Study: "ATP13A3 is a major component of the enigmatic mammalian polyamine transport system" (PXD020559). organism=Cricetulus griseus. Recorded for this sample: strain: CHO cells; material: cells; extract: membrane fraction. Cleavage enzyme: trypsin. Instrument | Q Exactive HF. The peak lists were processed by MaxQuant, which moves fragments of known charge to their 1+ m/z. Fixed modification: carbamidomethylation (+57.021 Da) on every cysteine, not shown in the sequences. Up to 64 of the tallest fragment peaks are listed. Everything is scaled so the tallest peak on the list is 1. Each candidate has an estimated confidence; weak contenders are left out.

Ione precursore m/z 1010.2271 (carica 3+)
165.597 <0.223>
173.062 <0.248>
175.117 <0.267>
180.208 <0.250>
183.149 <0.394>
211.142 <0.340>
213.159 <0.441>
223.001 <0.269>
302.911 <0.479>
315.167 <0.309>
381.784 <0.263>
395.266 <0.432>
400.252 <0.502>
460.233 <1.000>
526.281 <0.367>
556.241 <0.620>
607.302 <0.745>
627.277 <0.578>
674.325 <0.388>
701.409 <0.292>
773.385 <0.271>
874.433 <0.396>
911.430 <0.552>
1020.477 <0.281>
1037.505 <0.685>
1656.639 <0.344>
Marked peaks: 400.252 y4; 674.325 y6; 773.385 y7; 874.433 y8; 1037.505 y9; 213.159 b2; 1020.477 y9-NH3; 526.281 internal PITVD
Candidate sequences:
- VLLLSIQNPLYPITVDVLYTVCNPVGK	0.60